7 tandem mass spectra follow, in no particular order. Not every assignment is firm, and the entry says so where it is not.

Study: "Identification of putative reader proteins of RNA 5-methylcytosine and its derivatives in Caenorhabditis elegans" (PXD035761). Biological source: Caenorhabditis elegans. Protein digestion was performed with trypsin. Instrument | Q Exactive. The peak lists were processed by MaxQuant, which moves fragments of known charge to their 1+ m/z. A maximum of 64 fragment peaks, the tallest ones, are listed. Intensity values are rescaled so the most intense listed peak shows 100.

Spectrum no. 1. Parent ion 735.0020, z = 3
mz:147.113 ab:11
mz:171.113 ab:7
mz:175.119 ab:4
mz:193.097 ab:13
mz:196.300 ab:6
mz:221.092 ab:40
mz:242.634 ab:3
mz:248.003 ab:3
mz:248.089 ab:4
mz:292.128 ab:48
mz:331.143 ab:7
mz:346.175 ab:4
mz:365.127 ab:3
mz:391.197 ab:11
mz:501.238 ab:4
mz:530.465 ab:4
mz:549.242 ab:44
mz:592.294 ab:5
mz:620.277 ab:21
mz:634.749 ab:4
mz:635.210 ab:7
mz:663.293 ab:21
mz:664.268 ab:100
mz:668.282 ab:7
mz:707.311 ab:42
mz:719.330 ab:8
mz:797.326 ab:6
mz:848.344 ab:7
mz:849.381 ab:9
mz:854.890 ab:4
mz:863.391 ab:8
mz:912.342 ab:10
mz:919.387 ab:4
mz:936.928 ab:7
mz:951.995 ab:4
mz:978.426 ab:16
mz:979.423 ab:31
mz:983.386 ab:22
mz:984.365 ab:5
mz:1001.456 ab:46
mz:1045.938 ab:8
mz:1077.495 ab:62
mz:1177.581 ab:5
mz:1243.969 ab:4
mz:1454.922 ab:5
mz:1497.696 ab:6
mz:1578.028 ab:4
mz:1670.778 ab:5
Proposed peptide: IGC[Carbamidomethyl]FGLTEPNHGSNPGGMETK
Assignment confidence: 0.90
Precursor mass error: +0.4 ppm
Share of listed intensity explained: 19%
From protein: Probable glutaryl-CoA dehydrogenase, mitochondrial (F54D5.7, Q20772)
Precursor neutral mass: 2201.984 Da
Residues whose order the peaks leave open: I1-G2, G5-E8, P9-N14, P15-E19
Marked peaks:
mz:147.113 ab:11 [y1]
mz:171.113 ab:7 [b2]
mz:175.119 ab:4 [unknown]
mz:193.097 ab:13 [unknown]
mz:196.300 ab:6 [unknown]
mz:221.092 ab:40 [unknown]
mz:242.634 ab:3 [unknown]
mz:248.003 ab:3 [unknown]
mz:248.089 ab:4 [unknown]
mz:292.128 ab:48 [unknown]
mz:331.143 ab:7 [b3]
mz:346.175 ab:4 [unknown]
mz:365.127 ab:3 [unknown]
mz:391.197 ab:11 [unknown]
mz:501.238 ab:4 [unknown]
mz:530.465 ab:4 [unknown]
mz:549.242 ab:44 [y11-17(2+)]
mz:592.294 ab:5 [unknown]
mz:620.277 ab:21 [unknown]
mz:634.749 ab:4 [unknown]
mz:635.210 ab:7 [unknown]
mz:663.293 ab:21 [y13(2+)]
mz:664.268 ab:100 [unknown]
mz:668.282 ab:7 [unknown]
mz:707.311 ab:42 [unknown]
mz:719.330 ab:8 [y7]
mz:797.326 ab:6 [unknown]
mz:848.344 ab:7 [unknown]
mz:849.381 ab:9 [unknown]
mz:854.890 ab:4 [y17-17(2+)]
mz:863.391 ab:8 [y17(2+)]
mz:912.342 ab:10 [unknown]
mz:919.387 ab:4 [unknown]
mz:936.928 ab:7 [y18(2+)]
mz:951.995 ab:4 [unknown]
mz:978.426 ab:16 [b19(2+)]
mz:979.423 ab:31 [unknown]
mz:983.386 ab:22 [unknown]
mz:984.365 ab:5 [unknown]
mz:1001.456 ab:46 [unknown]
mz:1045.938 ab:8 [unknown]
mz:1077.495 ab:62 [unknown]
mz:1177.581 ab:5 [unknown]
mz:1243.969 ab:4 [unknown]
mz:1454.922 ab:5 [unknown]
mz:1497.696 ab:6 [unknown]
mz:1578.028 ab:4 [unknown]
mz:1670.778 ab:5 [unknown]

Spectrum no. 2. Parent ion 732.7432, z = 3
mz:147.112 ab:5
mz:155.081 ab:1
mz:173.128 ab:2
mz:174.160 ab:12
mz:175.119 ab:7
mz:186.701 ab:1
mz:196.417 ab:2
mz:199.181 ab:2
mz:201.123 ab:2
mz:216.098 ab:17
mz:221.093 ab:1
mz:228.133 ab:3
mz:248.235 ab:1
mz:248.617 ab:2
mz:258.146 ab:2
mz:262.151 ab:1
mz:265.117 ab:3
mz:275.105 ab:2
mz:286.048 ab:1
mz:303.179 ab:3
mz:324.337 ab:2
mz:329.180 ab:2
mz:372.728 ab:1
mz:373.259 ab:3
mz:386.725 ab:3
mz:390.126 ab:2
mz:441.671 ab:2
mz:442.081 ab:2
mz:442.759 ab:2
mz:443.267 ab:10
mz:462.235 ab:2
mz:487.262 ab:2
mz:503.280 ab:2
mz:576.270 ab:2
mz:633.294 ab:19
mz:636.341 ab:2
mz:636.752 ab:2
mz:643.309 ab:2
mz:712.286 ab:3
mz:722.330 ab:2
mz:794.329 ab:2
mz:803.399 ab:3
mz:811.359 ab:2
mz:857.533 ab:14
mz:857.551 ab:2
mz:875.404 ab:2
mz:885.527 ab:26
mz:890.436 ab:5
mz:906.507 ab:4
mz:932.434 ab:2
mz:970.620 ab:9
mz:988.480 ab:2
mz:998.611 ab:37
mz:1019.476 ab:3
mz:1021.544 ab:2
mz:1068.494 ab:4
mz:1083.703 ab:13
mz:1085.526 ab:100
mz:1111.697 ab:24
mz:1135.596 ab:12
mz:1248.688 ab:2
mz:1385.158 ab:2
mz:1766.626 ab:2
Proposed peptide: LFVRQQLIIPGNNAEEVQK
Assignment confidence: 0.90
Precursor mass error: +0.7 ppm
Share of listed intensity explained: 62%
From protein: Acetyl-CoA carboxylase (pod-2, H2L0M0)
Precursor neutral mass: 2195.208 Da
Residues whose order the peaks leave open: L1-Q6, P10-E15, E16-Q18
Marked peaks:
mz:147.112 ab:5 [y1]
mz:155.081 ab:1 [internal PG]
mz:173.128 ab:2 [unknown]
mz:174.160 ab:12 [unknown]
mz:175.119 ab:7 [unknown]
mz:186.701 ab:1 [unknown]
mz:196.417 ab:2 [unknown]
mz:199.181 ab:2 [unknown]
mz:201.123 ab:2 [unknown]
mz:216.098 ab:17 [unknown]
mz:221.093 ab:1 [unknown]
mz:228.133 ab:3 [internal VQ]
mz:248.235 ab:1 [unknown]
mz:248.617 ab:2 [unknown]
mz:258.146 ab:2 [y2-17]
mz:262.151 ab:1 [unknown]
mz:265.117 ab:3 [unknown]
mz:275.105 ab:2 [unknown]
mz:286.048 ab:1 [unknown]
mz:303.179 ab:3 [unknown]
mz:324.337 ab:2 [unknown]
mz:329.180 ab:2 [unknown]
mz:372.728 ab:1 [unknown]
mz:373.259 ab:3 [unknown]
mz:386.725 ab:3 [b6(2+)]
mz:390.126 ab:2 [unknown]
mz:441.671 ab:2 [unknown]
mz:442.081 ab:2 [unknown]
mz:442.759 ab:2 [unknown]
mz:443.267 ab:10 [b7(2+)]
mz:462.235 ab:2 [unknown]
mz:487.262 ab:2 [unknown]
mz:503.280 ab:2 [y4]
mz:576.270 ab:2 [unknown]
mz:633.294 ab:19 [unknown]
mz:636.341 ab:2 [unknown]
mz:636.752 ab:2 [unknown]
mz:643.309 ab:2 [unknown]
mz:712.286 ab:3 [unknown]
mz:722.330 ab:2 [unknown]
mz:794.329 ab:2 [unknown]
mz:803.399 ab:3 [unknown]
mz:811.359 ab:2 [unknown]
mz:857.533 ab:14 [a7]
mz:857.551 ab:2 [unknown]
mz:875.404 ab:2 [unknown]
mz:885.527 ab:26 [b7]
mz:890.436 ab:5 [unknown]
mz:906.507 ab:4 [unknown]
mz:932.434 ab:2 [unknown]
mz:970.620 ab:9 [a8]
mz:988.480 ab:2 [unknown]
mz:998.611 ab:37 [b8]
mz:1019.476 ab:3 [unknown]
mz:1021.544 ab:2 [unknown]
mz:1068.494 ab:4 [y10-17]
mz:1083.703 ab:13 [a9]
mz:1085.526 ab:100 [y10]
mz:1111.697 ab:24 [b9]
mz:1135.596 ab:12 [unknown]
mz:1248.688 ab:2 [unknown]
mz:1385.158 ab:2 [unknown]
mz:1766.626 ab:2 [unknown]

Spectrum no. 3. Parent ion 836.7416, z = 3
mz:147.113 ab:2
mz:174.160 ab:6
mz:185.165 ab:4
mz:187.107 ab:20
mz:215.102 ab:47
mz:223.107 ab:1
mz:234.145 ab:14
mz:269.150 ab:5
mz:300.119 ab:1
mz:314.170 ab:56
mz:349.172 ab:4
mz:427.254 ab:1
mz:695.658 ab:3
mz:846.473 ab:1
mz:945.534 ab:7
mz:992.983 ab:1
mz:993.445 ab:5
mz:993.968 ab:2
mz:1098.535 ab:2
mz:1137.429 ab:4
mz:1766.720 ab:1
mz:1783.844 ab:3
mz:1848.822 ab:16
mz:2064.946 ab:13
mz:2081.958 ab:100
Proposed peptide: DVVIPSDSEQNTYDVRDLIDSK
Assignment confidence: 0.90
Precursor mass error: +0.1 ppm
Share of listed intensity explained: 83%
From protein: Acetyl-CoA carboxylase (pod-2, H2L0M0)
Precursor neutral mass: 2507.203 Da
Residues whose order the peaks leave open: D1-V2, P5-D14, R16-I19
Marked peaks:
mz:147.113 ab:2 [y1]
mz:174.160 ab:6 [unknown]
mz:185.165 ab:4 [unknown]
mz:187.107 ab:20 [a2]
mz:215.102 ab:47 [b2]
mz:223.107 ab:1 [unknown]
mz:234.145 ab:14 [y2]
mz:269.150 ab:5 [unknown]
mz:300.119 ab:1 [internal PSD]
mz:314.170 ab:56 [b3]
mz:349.172 ab:4 [y3]
mz:427.254 ab:1 [b4]
mz:695.658 ab:3 [unknown]
mz:846.473 ab:1 [y7]
mz:945.534 ab:7 [y8]
mz:992.983 ab:1 [unknown]
mz:993.445 ab:5 [unknown]
mz:993.968 ab:2 [unknown]
mz:1098.535 ab:2 [unknown]
mz:1137.429 ab:4 [unknown]
mz:1766.720 ab:1 [unknown]
mz:1783.844 ab:3 [unknown]
mz:1848.822 ab:16 [unknown]
mz:2064.946 ab:13 [y18-17]
mz:2081.958 ab:100 [y18]

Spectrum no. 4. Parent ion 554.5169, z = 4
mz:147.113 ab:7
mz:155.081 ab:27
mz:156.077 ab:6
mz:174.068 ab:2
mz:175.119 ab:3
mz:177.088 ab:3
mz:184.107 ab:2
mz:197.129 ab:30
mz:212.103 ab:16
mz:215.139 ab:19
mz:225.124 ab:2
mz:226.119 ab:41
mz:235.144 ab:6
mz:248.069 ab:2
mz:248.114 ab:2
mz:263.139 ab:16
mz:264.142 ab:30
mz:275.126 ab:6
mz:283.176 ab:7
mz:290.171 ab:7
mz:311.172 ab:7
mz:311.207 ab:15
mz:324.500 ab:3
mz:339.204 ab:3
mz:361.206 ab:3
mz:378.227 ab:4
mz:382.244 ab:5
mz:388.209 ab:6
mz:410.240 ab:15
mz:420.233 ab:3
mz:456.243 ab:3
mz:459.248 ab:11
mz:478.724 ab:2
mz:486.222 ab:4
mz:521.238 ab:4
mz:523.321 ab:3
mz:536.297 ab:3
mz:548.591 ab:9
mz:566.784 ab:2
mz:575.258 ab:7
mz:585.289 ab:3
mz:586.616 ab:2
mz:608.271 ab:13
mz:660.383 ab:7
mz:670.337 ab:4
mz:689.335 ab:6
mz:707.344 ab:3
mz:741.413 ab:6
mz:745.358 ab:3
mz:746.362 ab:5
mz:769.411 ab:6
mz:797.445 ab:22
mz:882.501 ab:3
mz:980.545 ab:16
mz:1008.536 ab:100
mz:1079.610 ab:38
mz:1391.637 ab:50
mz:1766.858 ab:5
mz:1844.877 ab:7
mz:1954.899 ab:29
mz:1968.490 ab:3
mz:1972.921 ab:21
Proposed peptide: ELESLHEHRYDVVSC[Carbamidomethyl]VDK
Assignment confidence: 0.90
Precursor mass error: +0.4 ppm
Share of listed intensity explained: 24%
From protein: DUF19 domain-containing protein (CELE_K10C2.8, A3FPI6)
Precursor neutral mass: 2214.038 Da
Residues whose order the peaks leave open: E1-L2, E3-L5, H6-E7, H8-V12, V16-D17
Marked peaks:
mz:147.113 ab:7 [y1]
mz:155.081 ab:27 [unknown]
mz:156.077 ab:6 [unknown]
mz:174.068 ab:2 [unknown]
mz:175.119 ab:3 [unknown]
mz:177.088 ab:3 [unknown]
mz:184.107 ab:2 [unknown]
mz:197.129 ab:30 [unknown]
mz:212.103 ab:16 [unknown]
mz:215.139 ab:19 [a2]
mz:225.124 ab:2 [b2-18]
mz:226.119 ab:41 [unknown]
mz:235.144 ab:6 [unknown]
mz:248.069 ab:2 [unknown]
mz:248.114 ab:2 [unknown]
mz:263.139 ab:16 [unknown]
mz:264.142 ab:30 [unknown]
mz:275.126 ab:6 [unknown]
mz:283.176 ab:7 [unknown]
mz:290.171 ab:7 [unknown]
mz:311.172 ab:7 [unknown]
mz:311.207 ab:15 [unknown]
mz:324.500 ab:3 [unknown]
mz:339.204 ab:3 [unknown]
mz:361.206 ab:3 [y3]
mz:378.227 ab:4 [unknown]
mz:382.244 ab:5 [unknown]
mz:388.209 ab:6 [unknown]
mz:410.240 ab:15 [unknown]
mz:420.233 ab:3 [unknown]
mz:456.243 ab:3 [unknown]
mz:459.248 ab:11 [unknown]
mz:478.724 ab:2 [unknown]
mz:486.222 ab:4 [unknown]
mz:521.238 ab:4 [y4]
mz:523.321 ab:3 [unknown]
mz:536.297 ab:3 [unknown]
mz:548.591 ab:9 [y13(3+)]
mz:566.784 ab:2 [unknown]
mz:575.258 ab:7 [unknown]
mz:585.289 ab:3 [unknown]
mz:586.616 ab:2 [unknown]
mz:608.271 ab:13 [y5]
mz:660.383 ab:7 [unknown]
mz:670.337 ab:4 [unknown]
mz:689.335 ab:6 [y11(2+)]
mz:707.344 ab:3 [y6]
mz:741.413 ab:6 [unknown]
mz:745.358 ab:3 [unknown]
mz:746.362 ab:5 [unknown]
mz:769.411 ab:6 [unknown]
mz:797.445 ab:22 [unknown]
mz:882.501 ab:3 [unknown]
mz:980.545 ab:16 [unknown]
mz:1008.536 ab:100 [unknown]
mz:1079.610 ab:38 [unknown]
mz:1391.637 ab:50 [b11-18]
mz:1766.858 ab:5 [unknown]
mz:1844.877 ab:7 [unknown]
mz:1954.899 ab:29 [y16-18]
mz:1968.490 ab:3 [unknown]
mz:1972.921 ab:21 [y16]

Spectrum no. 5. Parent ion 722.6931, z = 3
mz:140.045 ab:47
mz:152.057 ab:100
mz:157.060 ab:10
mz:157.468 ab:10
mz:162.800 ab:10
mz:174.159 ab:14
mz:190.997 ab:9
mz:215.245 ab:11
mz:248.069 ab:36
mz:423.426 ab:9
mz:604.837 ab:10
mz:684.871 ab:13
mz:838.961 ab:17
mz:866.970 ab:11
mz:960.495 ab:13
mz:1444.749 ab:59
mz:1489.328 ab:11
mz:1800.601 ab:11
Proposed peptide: C[Carbamidomethyl]SADGPPLPSPVHYVATQAAK
Assignment confidence: 0.60
Also possible: something else (confidence 0.40)
Precursor neutral mass: 2165.057 Da
Marked peaks:
mz:140.045 ab:47 [unknown]
mz:152.057 ab:100 [unknown]
mz:157.060 ab:10 [unknown]
mz:157.468 ab:10 [unknown]
mz:162.800 ab:10 [unknown]
mz:174.159 ab:14 [unknown]
mz:190.997 ab:9 [unknown]
mz:215.245 ab:11 [unknown]
mz:248.069 ab:36 [b2]
mz:423.426 ab:9 [unknown]
mz:604.837 ab:10 [unknown]
mz:684.871 ab:13 [y13(2+)]
mz:838.961 ab:17 [unknown]
mz:866.970 ab:11 [y17(2+)]
mz:960.495 ab:13 [unknown]
mz:1444.749 ab:59 [unknown]
mz:1489.328 ab:11 [unknown]
mz:1800.601 ab:11 [unknown]

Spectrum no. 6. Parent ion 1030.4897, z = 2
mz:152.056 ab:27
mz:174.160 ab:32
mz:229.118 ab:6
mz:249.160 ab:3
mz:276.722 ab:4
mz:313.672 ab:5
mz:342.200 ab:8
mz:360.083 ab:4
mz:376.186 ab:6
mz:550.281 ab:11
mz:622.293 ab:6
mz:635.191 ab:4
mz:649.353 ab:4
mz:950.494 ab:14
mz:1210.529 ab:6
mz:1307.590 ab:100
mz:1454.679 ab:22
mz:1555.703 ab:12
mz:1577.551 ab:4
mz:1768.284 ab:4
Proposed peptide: IDIYTFPTDDETVSTTNK
Assignment confidence: 0.90
Precursor mass error: +0.7 ppm
Share of listed intensity explained: 60%
From protein: Septin-type G domain-containing protein (unc-61, Q8I4C9)
Precursor neutral mass: 2058.965 Da
Residues whose order the peaks leave open: I1-D2, T8-T12, S14-K18
Marked peaks:
mz:152.056 ab:27 [unknown]
mz:174.160 ab:32 [unknown]
mz:229.118 ab:6 [b2]
mz:249.160 ab:3 [unknown]
mz:276.722 ab:4 [unknown]
mz:313.672 ab:5 [unknown]
mz:342.200 ab:8 [b3]
mz:360.083 ab:4 [unknown]
mz:376.186 ab:6 [unknown]
mz:550.281 ab:11 [y5]
mz:622.293 ab:6 [unknown]
mz:635.191 ab:4 [unknown]
mz:649.353 ab:4 [y6]
mz:950.494 ab:14 [unknown]
mz:1210.529 ab:6 [y11]
mz:1307.590 ab:100 [y12]
mz:1454.679 ab:22 [y13]
mz:1555.703 ab:12 [y14]
mz:1577.551 ab:4 [unknown]
mz:1768.284 ab:4 [unknown]

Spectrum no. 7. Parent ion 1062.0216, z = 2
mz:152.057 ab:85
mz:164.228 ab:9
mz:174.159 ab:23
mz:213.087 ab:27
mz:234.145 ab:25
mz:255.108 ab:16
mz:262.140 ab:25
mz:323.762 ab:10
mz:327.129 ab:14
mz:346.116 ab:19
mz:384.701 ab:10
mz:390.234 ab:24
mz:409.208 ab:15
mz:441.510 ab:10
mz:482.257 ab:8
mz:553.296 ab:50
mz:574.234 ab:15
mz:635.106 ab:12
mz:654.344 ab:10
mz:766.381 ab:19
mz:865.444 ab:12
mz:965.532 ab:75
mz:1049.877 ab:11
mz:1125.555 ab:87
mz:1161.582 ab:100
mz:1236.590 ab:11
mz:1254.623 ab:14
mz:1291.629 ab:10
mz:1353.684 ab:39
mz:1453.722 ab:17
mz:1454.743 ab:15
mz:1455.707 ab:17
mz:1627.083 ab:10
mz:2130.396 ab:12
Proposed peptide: ENTPDLTVQC[Carbamidomethyl]PTTIYGVSK
Assignment confidence: 0.90
Precursor mass error: +1.6 ppm
Share of listed intensity explained: 37%
From protein: L-threonine 3-dehydrogenase, mitochondrial (CELE_F08F3.4, Q22945)
Precursor neutral mass: 2122.029 Da
Residues whose order the peaks leave open: E1-L6, T7-Q9, P11-I14, G16-V17, S18-K19
Marked peaks:
mz:152.057 ab:85 [unknown]
mz:164.228 ab:9 [unknown]
mz:174.159 ab:23 [unknown]
mz:213.087 ab:27 [unknown]
mz:234.145 ab:25 [y2]
mz:255.108 ab:16 [unknown]
mz:262.140 ab:25 [unknown]
mz:323.762 ab:10 [unknown]
mz:327.129 ab:14 [b3-18]
mz:346.116 ab:19 [unknown]
mz:384.701 ab:10 [unknown]
mz:390.234 ab:24 [y4]
mz:409.208 ab:15 [unknown]
mz:441.510 ab:10 [unknown]
mz:482.257 ab:8 [unknown]
mz:553.296 ab:50 [y5]
mz:574.234 ab:15 [unknown]
mz:635.106 ab:12 [unknown]
mz:654.344 ab:10 [internal PDLTVQ]
mz:766.381 ab:19 [unknown]
mz:865.444 ab:12 [unknown]
mz:965.532 ab:75 [y9]
mz:1049.877 ab:11 [unknown]
mz:1125.555 ab:87 [y10]
mz:1161.582 ab:100 [unknown]
mz:1236.590 ab:11 [y11-17]
mz:1254.623 ab:14 [unknown]
mz:1291.629 ab:10 [unknown]
mz:1353.684 ab:39 [unknown]
mz:1453.722 ab:17 [y13]
mz:1454.743 ab:15 [unknown]
mz:1455.707 ab:17 [unknown]
mz:1627.083 ab:10 [unknown]
mz:2130.396 ab:12 [unknown]